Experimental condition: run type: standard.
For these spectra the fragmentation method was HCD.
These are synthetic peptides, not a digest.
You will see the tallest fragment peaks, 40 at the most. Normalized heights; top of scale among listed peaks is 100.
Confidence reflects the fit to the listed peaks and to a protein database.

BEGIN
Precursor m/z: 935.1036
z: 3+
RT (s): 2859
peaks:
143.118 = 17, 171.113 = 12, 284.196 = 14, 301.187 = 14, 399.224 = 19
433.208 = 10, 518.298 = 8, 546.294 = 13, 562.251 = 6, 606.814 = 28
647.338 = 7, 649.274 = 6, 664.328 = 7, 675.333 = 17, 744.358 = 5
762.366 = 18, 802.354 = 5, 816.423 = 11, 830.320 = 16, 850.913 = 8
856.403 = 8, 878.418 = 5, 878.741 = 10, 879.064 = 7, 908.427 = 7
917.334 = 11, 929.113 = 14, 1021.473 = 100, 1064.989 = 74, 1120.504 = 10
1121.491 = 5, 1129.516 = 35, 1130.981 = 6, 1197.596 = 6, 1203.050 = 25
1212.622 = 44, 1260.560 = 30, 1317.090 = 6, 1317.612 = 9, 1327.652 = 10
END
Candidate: GLLDFESPEDMEIDPGELGGSAKDGPK
Assignment confidence: 0.90
Other contenders: -
Elemental formula: C120H187N29O46S | Theoretical neutral mass: 2802.2906 Da | Mass error: -0.6 ppm | Bond coverage: 12 of 26 | Measured neutral mass: 2802.289 Da
Annotation: 1021.473 y20++, 1064.989 y21++, 1212.622 y13, 1129.516 y22++, 1260.560 y24++, 606.814 y13++, 1203.050 y23++, 399.224 b4, 762.366 b7, 143.118 a2, 675.333 b6, 284.196 b3, 301.187 y3, 546.294 b5, 171.113 b2, 816.423 y9, 1327.652 y14, 1120.504 y22-H2O++, 518.298 a5, 850.913 y17++, 664.328 y14++, 647.338 a6, 908.427 y18++, 1317.090 y25++, 744.358 b7-H2O